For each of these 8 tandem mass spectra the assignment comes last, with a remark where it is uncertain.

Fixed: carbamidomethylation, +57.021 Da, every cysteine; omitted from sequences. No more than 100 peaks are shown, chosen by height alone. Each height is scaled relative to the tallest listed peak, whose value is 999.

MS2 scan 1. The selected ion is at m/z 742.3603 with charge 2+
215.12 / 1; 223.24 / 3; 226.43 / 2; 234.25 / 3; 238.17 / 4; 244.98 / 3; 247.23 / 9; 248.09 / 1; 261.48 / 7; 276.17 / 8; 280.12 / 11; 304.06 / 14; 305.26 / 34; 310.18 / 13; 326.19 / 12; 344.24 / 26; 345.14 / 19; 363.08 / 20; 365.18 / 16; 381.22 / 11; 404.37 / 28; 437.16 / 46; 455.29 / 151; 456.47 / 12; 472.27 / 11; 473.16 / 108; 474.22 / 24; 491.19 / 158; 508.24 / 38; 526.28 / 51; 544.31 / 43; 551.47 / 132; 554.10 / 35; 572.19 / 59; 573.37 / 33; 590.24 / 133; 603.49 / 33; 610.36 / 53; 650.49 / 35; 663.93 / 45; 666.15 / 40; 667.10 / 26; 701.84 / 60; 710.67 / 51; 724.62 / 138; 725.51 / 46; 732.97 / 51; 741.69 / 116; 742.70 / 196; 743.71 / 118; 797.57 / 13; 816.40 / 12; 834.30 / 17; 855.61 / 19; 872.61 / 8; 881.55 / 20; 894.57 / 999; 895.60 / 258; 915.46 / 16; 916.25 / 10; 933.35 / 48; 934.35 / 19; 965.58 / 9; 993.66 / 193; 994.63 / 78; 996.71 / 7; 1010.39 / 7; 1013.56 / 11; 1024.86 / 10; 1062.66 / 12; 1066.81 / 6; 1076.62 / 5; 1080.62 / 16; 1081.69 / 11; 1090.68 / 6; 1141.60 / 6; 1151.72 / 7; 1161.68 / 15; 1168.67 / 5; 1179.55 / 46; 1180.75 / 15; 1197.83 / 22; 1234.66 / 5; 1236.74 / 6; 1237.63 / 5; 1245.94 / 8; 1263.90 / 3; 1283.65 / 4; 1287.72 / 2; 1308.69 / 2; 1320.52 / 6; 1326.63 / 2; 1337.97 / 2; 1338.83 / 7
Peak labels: 305.26 = y3; 344.24 = b3; 404.37 = y4; 473.16 = b4-H2O; 474.22 = b4-H2O M+1; 491.19 = b4; 551.47 = y5; 572.19 = b5-H2O; 590.24 = b5; 650.49 = y6; 894.57 = y8; 895.60 = y8 M+1; 933.35 = b8; 934.35 = b8 M+1; 993.66 = y9; 994.63 = y9 M+1; 1179.55 = b10; 1180.75 = b10 M+1
Top candidate: [Acetyl]-EDGM[Oxidation]VPFVFVGTK
P(correct): 80%
Not ruled out: n/a

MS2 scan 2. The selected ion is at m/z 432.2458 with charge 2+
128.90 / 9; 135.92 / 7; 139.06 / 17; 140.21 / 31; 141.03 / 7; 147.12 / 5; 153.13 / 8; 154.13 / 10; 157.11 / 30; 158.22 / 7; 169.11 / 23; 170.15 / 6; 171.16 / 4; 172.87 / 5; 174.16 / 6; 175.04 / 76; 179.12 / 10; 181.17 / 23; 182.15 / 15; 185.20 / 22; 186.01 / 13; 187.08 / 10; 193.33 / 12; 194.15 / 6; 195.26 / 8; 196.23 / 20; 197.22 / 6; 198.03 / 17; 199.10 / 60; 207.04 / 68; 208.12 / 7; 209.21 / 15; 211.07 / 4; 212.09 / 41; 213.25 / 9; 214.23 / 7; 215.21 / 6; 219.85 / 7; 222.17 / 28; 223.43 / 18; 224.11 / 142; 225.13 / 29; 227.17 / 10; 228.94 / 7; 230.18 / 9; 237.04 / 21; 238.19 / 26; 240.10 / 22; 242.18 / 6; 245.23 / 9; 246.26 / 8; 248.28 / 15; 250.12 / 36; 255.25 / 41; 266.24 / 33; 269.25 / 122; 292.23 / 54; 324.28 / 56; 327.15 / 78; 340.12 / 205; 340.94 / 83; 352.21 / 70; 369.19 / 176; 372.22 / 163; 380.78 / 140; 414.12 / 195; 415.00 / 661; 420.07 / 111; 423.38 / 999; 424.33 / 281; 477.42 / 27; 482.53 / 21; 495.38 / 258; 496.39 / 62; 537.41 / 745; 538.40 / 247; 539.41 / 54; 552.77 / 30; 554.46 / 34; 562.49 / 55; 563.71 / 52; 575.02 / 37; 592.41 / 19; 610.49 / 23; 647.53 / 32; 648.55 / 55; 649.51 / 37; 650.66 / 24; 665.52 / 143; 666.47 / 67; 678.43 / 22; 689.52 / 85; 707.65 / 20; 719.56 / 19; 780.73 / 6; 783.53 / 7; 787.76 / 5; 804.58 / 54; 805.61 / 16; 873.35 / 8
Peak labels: 157.11 = y1-H2O; 199.10 = b1; 255.25 = y2-NH3; 269.25 = y5(2+); 327.15 = b2; 352.21 = y3-NH3; 369.19 = y3; 423.38 = p-H2O(2+); 477.42 = b4-H2O; 495.38 = b4; 496.39 = b4 M+1; 537.41 = y5; 538.40 = y5 M+1; 665.52 = y6; 666.47 = y6 M+1; 689.52 = b6
Top candidate: [Acetyl]-RQPAPPR
P(correct): 85%
Not ruled out: n/a
Modifications: acetylation on the N-terminus
Calculated mass: 862.4773 Da

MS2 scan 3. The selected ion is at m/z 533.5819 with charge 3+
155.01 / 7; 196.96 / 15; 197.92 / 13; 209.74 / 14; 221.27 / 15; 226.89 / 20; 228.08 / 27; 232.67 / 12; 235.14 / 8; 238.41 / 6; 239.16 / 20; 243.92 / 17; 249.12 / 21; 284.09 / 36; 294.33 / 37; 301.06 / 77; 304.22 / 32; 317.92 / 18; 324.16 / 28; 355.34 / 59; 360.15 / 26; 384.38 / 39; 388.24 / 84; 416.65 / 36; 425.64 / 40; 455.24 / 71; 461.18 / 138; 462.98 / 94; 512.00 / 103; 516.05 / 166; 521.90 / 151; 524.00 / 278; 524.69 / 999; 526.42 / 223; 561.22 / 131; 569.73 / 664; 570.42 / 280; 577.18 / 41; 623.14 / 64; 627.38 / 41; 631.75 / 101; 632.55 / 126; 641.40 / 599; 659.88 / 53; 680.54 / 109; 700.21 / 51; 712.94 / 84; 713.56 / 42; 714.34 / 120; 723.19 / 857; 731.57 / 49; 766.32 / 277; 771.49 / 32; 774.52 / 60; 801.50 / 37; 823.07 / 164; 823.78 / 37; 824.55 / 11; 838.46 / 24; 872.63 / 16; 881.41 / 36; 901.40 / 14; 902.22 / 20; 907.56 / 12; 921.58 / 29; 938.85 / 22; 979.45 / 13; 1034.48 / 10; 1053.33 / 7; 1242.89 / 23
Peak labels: 425.64 = y8(2+); 461.18 = b4; 521.90 = b11-H2O(2+); 526.42 = y11(2+); 561.22 = y12-NH3(2+) or y12-H2O(2+); 569.73 = y12(2+); 632.55 = y13-H2O(2+); 641.40 = y13(2+); 712.94 = b15(2+); 723.19 = y14(2+); 771.49 = y15(2+)
Top candidate: GPYE[Methyl]SGSGHSSGLGHR
P(correct): 90%
Not ruled out: n/a
Modifications: methylation on E4
Calculated mass: 1597.7233 Da

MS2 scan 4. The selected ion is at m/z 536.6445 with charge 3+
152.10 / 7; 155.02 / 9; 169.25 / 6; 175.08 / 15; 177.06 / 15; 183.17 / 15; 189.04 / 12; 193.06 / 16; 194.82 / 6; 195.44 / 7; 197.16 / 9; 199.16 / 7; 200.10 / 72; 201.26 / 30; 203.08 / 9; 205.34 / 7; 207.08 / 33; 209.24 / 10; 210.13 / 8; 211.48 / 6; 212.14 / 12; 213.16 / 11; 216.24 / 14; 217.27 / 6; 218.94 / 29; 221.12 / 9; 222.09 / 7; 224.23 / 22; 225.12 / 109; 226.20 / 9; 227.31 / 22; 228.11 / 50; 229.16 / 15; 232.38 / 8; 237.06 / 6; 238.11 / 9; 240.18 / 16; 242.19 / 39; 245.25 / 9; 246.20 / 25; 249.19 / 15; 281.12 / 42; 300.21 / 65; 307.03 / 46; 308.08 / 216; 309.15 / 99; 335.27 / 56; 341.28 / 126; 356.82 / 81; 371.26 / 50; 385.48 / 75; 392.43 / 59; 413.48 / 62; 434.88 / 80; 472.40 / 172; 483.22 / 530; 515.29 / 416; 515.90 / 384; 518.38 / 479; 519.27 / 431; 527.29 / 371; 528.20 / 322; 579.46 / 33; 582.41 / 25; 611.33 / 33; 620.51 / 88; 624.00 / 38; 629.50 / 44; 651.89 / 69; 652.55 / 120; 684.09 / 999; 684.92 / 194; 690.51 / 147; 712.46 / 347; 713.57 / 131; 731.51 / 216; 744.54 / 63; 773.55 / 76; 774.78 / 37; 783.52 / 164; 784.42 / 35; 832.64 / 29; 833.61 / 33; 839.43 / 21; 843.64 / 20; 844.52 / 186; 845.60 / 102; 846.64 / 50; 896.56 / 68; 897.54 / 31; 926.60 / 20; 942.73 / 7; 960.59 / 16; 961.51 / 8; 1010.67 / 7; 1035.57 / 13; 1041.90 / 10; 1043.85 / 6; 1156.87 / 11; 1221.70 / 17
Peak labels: 224.23 = b2-H2O; 225.12 = b2-NH3; 242.19 = b2; 308.08 = y5(2+); 356.82 = b6(2+) or y6(2+); 392.43 = y7(2+); 413.48 = b7(2+); 582.41 = b5-NH3; 684.09 = y12(2+); 712.46 = y6 or b6; 731.51 = b13(2+); 783.52 = y7; 784.42 = y7 M+1
Top candidate: [Delta:H(2)C(2)]-SKPLM[Oxidation]LIAPKPQDK
P(correct): 80%
Not ruled out: n/a

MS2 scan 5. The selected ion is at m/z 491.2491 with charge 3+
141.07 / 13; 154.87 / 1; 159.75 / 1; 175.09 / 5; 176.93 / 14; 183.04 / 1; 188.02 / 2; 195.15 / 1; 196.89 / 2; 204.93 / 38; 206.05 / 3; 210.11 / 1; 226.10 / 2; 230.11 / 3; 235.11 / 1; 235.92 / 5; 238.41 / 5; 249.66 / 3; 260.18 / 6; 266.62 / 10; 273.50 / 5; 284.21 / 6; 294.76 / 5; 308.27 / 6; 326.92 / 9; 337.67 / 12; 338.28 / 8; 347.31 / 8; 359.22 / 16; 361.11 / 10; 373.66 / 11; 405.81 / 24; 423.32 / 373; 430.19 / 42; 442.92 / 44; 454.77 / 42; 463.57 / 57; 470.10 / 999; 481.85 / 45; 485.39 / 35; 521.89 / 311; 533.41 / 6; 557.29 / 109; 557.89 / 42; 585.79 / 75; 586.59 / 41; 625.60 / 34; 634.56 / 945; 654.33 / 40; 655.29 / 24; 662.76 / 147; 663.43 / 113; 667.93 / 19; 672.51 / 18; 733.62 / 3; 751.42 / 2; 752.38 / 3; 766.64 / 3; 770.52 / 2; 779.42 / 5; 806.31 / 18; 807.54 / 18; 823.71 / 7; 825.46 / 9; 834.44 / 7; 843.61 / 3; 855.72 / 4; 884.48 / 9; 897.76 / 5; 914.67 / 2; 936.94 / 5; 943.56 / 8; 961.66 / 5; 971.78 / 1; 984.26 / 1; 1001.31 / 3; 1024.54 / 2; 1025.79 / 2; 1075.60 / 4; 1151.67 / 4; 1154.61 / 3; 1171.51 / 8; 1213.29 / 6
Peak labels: 204.93 = b2; 423.32 = b10(2+); 430.19 = b5; 442.92 = y8(2+); 485.39 = p-H2O(3+); 521.89 = y10(2+); 557.29 = y11(2+); 585.79 = y12(2+); 634.56 = y13(2+); 662.76 = y14(2+)
Top candidate: M[Oxidation]GPGAASGGE[Methyl]RPNLK
P(correct): 55%
Not ruled out: M[Oxidation]GPGAASGGER[Methyl]PNLK [10%]
Positional isomers that this scan does not fully resolve.

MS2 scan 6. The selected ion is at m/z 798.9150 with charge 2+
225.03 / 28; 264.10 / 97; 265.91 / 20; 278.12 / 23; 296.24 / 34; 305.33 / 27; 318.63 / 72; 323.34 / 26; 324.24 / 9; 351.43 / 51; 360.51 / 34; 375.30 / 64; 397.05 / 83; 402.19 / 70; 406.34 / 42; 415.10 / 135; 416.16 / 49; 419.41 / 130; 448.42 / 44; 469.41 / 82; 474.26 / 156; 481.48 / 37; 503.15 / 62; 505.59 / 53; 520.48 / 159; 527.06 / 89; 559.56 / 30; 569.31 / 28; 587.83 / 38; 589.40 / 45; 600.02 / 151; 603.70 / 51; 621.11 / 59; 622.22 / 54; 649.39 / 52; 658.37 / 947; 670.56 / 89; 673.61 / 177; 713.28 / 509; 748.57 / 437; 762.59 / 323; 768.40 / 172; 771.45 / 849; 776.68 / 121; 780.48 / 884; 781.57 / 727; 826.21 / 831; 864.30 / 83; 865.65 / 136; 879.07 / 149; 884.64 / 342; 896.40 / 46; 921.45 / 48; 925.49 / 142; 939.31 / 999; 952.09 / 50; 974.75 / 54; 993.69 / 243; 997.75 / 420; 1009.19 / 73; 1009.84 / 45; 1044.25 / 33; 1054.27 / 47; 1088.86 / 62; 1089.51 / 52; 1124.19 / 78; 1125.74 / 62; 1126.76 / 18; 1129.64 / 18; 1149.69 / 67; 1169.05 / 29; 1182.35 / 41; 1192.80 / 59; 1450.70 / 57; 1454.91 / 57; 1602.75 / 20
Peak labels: 296.24 = b3-H2O; 397.05 = b4-H2O; 415.10 = b4; 416.16 = b4 M+1; 448.42 = y4; 600.02 = b6; 658.37 = y6; 713.28 = b7; 771.45 = y7; 826.21 = b8; 884.64 = y8; 921.45 = b9-H2O; 939.31 = b9; 997.75 = y9; 1125.74 = y10; 1126.76 = y10 M+1; 1149.69 = b11
Top candidate: [Delta:H(2)C(2)]-DDGTGQLLLPLSDAR
P(correct): 85%
Not ruled out: n/a
Modifications: an acetaldehyde adduct on the N-terminus
Calculated mass: 1595.8155 Da

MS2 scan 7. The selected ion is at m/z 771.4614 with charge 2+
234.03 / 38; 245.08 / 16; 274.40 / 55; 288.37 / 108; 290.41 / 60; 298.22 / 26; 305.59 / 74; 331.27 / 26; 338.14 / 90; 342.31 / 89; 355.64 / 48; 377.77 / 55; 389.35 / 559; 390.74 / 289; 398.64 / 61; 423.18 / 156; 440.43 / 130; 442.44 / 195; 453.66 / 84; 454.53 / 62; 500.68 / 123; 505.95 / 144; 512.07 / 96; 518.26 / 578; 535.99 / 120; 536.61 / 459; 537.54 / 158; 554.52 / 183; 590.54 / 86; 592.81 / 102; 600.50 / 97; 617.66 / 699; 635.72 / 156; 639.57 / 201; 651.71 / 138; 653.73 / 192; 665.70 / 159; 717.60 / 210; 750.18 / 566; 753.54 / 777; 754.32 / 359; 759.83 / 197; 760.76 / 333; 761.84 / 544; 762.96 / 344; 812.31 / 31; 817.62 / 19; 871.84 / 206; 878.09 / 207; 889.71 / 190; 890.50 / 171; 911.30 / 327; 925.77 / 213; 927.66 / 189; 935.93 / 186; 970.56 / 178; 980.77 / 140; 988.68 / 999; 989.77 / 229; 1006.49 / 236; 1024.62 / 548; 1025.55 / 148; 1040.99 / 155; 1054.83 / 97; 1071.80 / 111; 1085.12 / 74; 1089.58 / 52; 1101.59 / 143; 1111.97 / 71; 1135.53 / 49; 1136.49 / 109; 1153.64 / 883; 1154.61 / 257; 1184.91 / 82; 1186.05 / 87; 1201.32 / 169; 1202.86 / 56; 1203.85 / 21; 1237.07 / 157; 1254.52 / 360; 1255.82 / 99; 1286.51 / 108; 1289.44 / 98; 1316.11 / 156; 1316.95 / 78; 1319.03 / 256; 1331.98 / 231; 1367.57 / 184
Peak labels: 288.37 = y2; 389.35 = y3; 518.26 = y4; 536.61 = b5-H2O; 537.54 = b5-H2O M+1; 554.52 = b5; 600.50 = y5-NH3; 617.66 = y5; 653.73 = b6; 760.76 = y6; 889.71 = y7; 925.77 = b8; 970.56 = y8-H2O; 988.68 = y8; 989.77 = y8 M+1; 1024.62 = b9; 1025.55 = b9 M+1; 1101.59 = y9; 1153.64 = b10; 1154.61 = b10 M+1; 1202.86 = y10; 1203.85 = y10 M+1
Top candidate: ILITIVEE[Methyl]VETLR
P(correct): 75%
Not ruled out: ILITIVE[Methyl]EVETLR [15%]
Positional isomers that this scan does not fully resolve.

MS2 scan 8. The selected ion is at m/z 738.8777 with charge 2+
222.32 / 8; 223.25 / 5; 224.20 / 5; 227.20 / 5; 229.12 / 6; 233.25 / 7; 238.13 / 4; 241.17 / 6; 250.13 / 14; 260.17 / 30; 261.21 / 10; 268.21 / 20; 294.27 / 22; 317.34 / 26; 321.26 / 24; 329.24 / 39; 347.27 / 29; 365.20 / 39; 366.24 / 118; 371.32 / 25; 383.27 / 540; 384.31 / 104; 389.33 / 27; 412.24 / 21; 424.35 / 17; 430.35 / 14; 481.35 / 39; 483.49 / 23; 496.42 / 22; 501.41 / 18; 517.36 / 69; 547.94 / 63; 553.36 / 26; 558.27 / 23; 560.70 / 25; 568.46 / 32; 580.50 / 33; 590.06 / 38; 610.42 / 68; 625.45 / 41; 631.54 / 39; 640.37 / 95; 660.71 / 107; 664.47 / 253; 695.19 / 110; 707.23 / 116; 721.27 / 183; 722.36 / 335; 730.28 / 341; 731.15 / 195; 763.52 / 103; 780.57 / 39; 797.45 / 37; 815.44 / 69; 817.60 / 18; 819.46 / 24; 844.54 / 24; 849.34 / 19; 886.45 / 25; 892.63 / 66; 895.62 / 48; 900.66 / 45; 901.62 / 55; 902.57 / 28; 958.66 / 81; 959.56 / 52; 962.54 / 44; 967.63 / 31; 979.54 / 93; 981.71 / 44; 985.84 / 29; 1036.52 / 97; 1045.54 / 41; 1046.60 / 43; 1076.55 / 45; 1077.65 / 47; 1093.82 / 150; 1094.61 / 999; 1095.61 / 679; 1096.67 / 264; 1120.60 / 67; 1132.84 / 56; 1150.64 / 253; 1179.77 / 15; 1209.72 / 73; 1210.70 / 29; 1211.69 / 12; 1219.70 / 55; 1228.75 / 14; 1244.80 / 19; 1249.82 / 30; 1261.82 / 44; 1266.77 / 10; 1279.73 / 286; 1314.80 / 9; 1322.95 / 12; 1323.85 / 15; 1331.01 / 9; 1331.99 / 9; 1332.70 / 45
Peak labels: 268.21 = b2; 365.20 = b3-H2O; 366.24 = b3-NH3; 383.27 = b3; 384.31 = b3 M+1; 547.94 = y10(2+); 640.37 = y5-H2O; 730.28 = p-H2O(2+); 819.46 = b8; 979.54 = y9-H2O; 1076.55 = y10-H2O; 1077.65 = y10-NH3; 1094.61 = y10; 1095.61 = y10 M+1; 1209.72 = y11; 1210.70 = y11 M+1
Top candidate: [Delta:H(2)C(2)]-KLDPPGGQFYNSK
P(correct): 80%
Not ruled out: n/a

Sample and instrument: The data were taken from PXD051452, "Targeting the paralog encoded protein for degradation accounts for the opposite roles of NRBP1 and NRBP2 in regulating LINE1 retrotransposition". Sample organism: Homo sapiens. Protease: trypsin. Expect fragment mass errors of up to 0.5 m/z.